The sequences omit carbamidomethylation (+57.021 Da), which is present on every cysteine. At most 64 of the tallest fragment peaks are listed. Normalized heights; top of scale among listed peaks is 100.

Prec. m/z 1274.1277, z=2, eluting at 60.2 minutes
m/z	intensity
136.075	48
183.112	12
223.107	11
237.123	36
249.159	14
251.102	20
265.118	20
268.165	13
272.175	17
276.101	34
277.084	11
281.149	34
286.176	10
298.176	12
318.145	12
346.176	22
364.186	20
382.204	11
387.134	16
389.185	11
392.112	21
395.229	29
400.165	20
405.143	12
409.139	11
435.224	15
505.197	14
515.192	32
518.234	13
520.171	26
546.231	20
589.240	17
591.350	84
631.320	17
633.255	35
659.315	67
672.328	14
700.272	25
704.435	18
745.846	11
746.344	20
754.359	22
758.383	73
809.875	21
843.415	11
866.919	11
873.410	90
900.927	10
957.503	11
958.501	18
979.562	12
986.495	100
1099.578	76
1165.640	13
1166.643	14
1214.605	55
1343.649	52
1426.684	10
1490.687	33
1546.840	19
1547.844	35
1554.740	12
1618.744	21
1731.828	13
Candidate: ASYSHLVDILDEM[Oxidation]QISYIATYV - 0.90
Calculated mass: 2546.2251 Da; Bonds covered: 12 of 21; Measured neutral mass: 2546.241 Da; Order taken from the database: A1-H5, S16-T20, Y21-V22
Labelled peaks: 136.075 = Y immonium, 223.107 = internal SY-CO, 237.123 = internal TY-CO, 251.102 = internal SY, 265.118 = internal TY, 268.165 = internal IAT-H2O, 276.101 = internal M[Oxidation]Q, 277.084 = internal EM[Oxidation], 281.149 = y2, 286.176 = internal IAT, 364.186 = y3-H2O, 387.134 = internal EM[Oxidation]Q-H2O, 389.185 = internal M[Oxidation]QI, 392.112 = internal DEM[Oxidation], 405.143 = internal EM[Oxidation]Q, 435.224 = y4-H2O, 505.197 = internal LDEM[Oxidation], 518.234 = a5, 520.171 = internal DEM[Oxidation]Q, 546.231 = b5, 631.320 = a6, 659.315 = b6, 672.328 = b12^2, 745.846 = b13^2, 758.383 = b7, 809.875 = b14^2, 873.410 = b8, 900.927 = b16-H2O^2, 958.501 = a9, 986.495 = b9, 1099.578 = b10, 1214.605 = b11, 1343.649 = b12, 1426.684 = b13-CH4SO, 1490.687 = b13, 1554.740 = b14-CH4SO, 1618.744 = b14, 1731.828 = b15

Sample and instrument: The sample derives from Prevotella intermedia ATCC 25611 = DSM 20706. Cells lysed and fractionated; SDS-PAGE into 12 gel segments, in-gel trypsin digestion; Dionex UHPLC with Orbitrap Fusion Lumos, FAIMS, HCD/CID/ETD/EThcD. Recorded for this sample: strain: ATCC 25611. Enzymatic digestion was performed using trypsin. The data come from Orbitrap Fusion Lumos.